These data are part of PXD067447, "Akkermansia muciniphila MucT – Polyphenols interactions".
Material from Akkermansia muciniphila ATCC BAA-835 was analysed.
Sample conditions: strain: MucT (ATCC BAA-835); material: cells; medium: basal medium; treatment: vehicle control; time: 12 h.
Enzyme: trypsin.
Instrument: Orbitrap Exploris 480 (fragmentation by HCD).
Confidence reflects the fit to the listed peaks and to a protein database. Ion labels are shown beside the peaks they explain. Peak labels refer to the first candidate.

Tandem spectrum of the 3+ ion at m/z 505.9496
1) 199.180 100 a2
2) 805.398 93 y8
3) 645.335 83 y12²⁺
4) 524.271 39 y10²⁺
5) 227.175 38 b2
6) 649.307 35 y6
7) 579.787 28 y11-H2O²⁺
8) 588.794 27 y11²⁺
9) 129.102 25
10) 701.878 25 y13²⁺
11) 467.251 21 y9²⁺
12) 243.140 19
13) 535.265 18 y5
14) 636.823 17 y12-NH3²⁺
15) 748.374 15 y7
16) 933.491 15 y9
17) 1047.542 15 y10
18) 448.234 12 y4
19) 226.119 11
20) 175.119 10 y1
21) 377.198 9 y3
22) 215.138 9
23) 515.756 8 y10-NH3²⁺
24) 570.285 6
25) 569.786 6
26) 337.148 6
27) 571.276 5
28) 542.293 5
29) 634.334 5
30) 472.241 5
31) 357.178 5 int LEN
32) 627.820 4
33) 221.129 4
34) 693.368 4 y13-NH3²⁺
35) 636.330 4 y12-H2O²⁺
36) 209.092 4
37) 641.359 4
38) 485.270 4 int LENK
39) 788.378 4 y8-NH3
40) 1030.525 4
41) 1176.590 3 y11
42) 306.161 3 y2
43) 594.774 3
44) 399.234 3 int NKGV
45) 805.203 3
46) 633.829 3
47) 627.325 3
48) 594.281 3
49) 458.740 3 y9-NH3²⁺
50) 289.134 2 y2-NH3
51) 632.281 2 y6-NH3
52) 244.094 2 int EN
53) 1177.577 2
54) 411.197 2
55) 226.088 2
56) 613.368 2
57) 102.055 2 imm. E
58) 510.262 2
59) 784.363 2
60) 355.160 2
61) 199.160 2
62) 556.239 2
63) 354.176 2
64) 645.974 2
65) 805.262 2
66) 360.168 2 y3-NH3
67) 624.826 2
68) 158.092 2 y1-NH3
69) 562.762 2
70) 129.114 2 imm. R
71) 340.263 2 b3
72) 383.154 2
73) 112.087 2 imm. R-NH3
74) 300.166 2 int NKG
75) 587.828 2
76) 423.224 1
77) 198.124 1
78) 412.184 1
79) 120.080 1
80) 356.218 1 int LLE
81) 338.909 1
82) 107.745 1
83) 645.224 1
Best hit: LLLENKGVNSAAMR 0.99
Modified residues: none; Elemental formula: C64H114N20O20S; Cleavages seen: 13 of 13; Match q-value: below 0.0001; Organism: Akkermansia muciniphila; Stretches of unproven order: none